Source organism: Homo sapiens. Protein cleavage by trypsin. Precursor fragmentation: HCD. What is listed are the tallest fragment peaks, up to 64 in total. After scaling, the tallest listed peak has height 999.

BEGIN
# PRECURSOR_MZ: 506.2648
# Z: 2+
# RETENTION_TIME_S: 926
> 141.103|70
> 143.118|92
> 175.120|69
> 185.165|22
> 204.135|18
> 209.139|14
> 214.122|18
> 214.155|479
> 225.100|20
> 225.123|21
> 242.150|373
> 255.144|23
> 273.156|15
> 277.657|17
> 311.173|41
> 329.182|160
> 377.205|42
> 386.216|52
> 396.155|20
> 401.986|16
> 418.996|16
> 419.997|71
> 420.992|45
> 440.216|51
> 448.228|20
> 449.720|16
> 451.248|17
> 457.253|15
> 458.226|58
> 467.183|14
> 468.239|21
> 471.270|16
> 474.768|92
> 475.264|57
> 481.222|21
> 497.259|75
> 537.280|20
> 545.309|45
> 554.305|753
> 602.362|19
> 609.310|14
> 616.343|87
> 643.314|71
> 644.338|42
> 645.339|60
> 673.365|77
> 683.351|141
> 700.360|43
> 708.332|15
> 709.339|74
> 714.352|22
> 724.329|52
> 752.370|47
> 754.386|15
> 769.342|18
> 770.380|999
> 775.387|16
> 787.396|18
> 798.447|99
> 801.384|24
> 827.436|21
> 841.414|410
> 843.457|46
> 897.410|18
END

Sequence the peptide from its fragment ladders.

With m/z 506.2648 and charge 2+, the precursor has a neutral mass of 1010.515 Da.

Stepping through the y ions from the C-terminus, beginning from water plus a proton (19.018):
y1 175.120: +156.102 = R
y? 386.216: +211.096 = a gap that may be N + P (this step gives no order)
y? 457.253: +71.037 = A
y? 554.305: +97.052 = P
y? 683.351: +129.046 = E
y? 770.380: +87.029 = S
y? 841.414: +71.034 = A
From the end of the y ladder to the whole peptide (MH+): 170.11 = a gap that may be A + V, or G + L/I (this step gives no order)

Beginning at a proton (1.007), read the b ions from the N-terminus:
b2 242.150: +241.143 = a gap that may be L/I + Q (this step gives no order)
b3 329.182: +87.032 = S
b4 458.226: +129.044 = E

Sequence with mass gaps: <170.11>ASEPA<211.096>R.

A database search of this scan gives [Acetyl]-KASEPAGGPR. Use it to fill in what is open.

The gap of 170.11 is [Acetyl]-K, calculated 170.106.
The gap of 211.096 is GGP, calculated 211.096.
Peptide mass: 1010.515 Da (calculated).

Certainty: 0.95
Annotation: 770.38: y8, 554.31: y6, 214.16: a2, 841.41: y9, 242.15: b2, 329.18: b3, 683.35: y7, 143.12: a1, 497.26: prec-H2O++, 175.12: y1, 458.23: b4, 386.22: y4, 440.22: b4-H2O, 752.37: y8-H2O, 311.17: b3-H2O, 255.14: y2-NH3, 225.12: b2-NH3, 537.28: y6-NH3, 277.66: y6++, 457.25: y5